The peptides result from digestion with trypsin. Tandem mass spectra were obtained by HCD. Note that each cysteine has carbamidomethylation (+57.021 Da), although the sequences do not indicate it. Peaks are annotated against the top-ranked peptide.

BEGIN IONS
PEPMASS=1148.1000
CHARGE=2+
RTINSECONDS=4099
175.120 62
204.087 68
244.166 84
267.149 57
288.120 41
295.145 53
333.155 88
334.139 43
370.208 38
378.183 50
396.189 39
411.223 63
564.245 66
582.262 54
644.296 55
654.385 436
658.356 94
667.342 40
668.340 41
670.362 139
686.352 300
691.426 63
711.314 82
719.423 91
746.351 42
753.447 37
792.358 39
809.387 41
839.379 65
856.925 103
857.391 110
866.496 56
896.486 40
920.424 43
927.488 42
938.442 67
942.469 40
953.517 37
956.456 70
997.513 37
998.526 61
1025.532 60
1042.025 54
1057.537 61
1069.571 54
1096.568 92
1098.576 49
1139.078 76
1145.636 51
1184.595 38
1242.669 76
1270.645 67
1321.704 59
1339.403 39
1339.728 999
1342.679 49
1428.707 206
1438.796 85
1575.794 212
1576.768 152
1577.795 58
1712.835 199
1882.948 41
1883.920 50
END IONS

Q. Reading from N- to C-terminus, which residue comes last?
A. K (lysine).

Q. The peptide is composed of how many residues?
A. The peptide has 21 residues.

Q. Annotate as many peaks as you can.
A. 244.166 (y2) | 267.149 (a2) | 288.120 (int. TEG) | 295.145 (b2) | 333.155 (int. GFQ) | 334.139 (int. EGF) | 378.183 (b3-H2O) | 396.189 (b3) | 411.223 (int. PIEA) | 564.245 (b5-H2O) | 582.262 (b5) | 654.385 (y6) | 670.362 (y13++) | 711.314 (b6-H2O) | 753.447 (y7) | 839.379 (b7-H2O) | 857.391 (b7) | 938.442 (b8-H2O) | 956.456 (b8) | 1139.078 (precursor-H2O++) | 1145.636 (y11) | 1242.669 (y12) | 1321.704 (y13-H2O) | 1339.728 (y13) | 1438.796 (y14) | 1882.948 (y18-NH3)

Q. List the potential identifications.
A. FFTEGFQVPPGATYVPIEAPK [highly likely]

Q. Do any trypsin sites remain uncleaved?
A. None.

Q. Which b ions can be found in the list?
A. b2, b3, b5, b7 and b8.